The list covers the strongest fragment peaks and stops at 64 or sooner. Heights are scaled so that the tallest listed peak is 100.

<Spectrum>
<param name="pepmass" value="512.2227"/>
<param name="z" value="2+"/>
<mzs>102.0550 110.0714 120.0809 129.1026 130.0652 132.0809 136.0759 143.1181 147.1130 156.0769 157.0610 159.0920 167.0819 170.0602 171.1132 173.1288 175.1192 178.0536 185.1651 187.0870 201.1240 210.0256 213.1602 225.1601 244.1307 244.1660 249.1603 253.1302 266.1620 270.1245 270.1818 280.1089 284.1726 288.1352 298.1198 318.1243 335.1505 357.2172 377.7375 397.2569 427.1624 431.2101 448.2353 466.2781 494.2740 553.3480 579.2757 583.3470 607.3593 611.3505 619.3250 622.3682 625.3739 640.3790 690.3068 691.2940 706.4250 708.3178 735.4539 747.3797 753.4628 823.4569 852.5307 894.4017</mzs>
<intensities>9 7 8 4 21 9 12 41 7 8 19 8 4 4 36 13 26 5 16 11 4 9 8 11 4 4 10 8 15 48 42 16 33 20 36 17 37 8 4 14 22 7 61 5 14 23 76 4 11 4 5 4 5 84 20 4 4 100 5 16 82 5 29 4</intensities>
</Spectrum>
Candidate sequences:
  EWEMLC[Carbamidomethyl]R (confidence 0.99)
Molecular formula: C43H66N12O13S2; Theoretical neutral mass: 1022.4314 Da; Error: -0.5 ppm; Bond coverage: 6 of 6; Observed mass: 1022.431 Da
Fragment matches: 102.06 a1+, 159.09 W immonium, 175.12 y1+, 288.14 a2+, 298.12 b2-H2O+, 318.12 y2-NH3+, 335.15 y2+, 427.16 b3-H2O+, 431.21 y3-NH3+, 448.24 y3+, 579.28 y4+, 690.31 y5-H2O+, 691.29 y5-NH3+, 708.32 y5+, 894.40 y6+

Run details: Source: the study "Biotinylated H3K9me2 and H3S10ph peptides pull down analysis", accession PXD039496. The origin of the sample is Mus musculus. Proteins were digested with trypsin. Instrument: Orbitrap Fusion Lumos. Note that fragments of known charge are reported as if singly charged.